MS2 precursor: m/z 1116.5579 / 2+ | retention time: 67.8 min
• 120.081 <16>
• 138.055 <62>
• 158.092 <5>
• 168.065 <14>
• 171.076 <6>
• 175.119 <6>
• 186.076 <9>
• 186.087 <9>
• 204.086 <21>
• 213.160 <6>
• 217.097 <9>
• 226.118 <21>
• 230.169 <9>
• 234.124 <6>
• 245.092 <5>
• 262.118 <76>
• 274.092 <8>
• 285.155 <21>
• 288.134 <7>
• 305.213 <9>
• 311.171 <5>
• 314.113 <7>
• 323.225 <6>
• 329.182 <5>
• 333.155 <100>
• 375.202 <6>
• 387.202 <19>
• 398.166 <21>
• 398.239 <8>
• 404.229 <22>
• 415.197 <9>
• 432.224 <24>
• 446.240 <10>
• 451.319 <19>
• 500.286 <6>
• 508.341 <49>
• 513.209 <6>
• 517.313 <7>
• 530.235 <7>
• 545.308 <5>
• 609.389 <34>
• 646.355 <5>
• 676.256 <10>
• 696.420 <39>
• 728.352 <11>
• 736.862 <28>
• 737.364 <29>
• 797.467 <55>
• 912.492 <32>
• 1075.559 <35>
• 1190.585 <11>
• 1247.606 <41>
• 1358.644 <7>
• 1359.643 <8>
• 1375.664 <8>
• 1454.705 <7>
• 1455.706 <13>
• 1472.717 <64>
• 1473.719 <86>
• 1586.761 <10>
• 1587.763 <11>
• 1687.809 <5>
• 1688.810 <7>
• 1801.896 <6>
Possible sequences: {"FNAVLTNPQGDYDTSTGK[+304.2071]": 0.99}
Modifications: a TMTpro tag on K18 | Formula: C91[13C]7H151N23[15N]2O34 | Intensity explained: 81% | Bond coverage: 16 of 17 | Organism: Homo sapiens | Precursor neutral mass: 2231.101 Da
Fragment annotation: Imm-F (120.081), internal NA-CO (158.092), internal NA (186.087), internal VL (213.160), internal PQ (226.118), a2 (234.124), b2-NH3 (245.092), b2 (262.118), internal NAV (285.155), whole tag (305.213), internal LTN-H2O (311.171), internal LTN (329.182), b3 (333.155), internal PQGD (398.166), internal NAVL (398.239), a4 (404.229), b4-NH3 (415.197), b4 (432.224), y1 (451.319), y2 (508.341), a5 (517.313), b5 (545.308), y3 (609.389), b6 (646.355), internal PQGDYD (676.256), y4 (696.420), y11-NH3++ (728.352), y11++ (736.862), y11++ iso1 (737.364), y5 (797.467), y6 (912.492), y7 (1075.559), y8 (1190.585), y9 (1247.606), y10-NH3 (1358.644), y10-NH3 iso1 (1359.643), y10 (1375.664), y11-H2O (1454.705), y11 (1472.717), y11 iso1 (1473.719), y12 (1586.761), y12 iso1 (1587.763), y13 (1687.809), y13 iso1 (1688.810)

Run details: Taxonomy: Homo sapiens. The proteins underwent trypsin digestion. Note that the data were acquired on Orbitrap Exploris 480 with HCD fragmentation.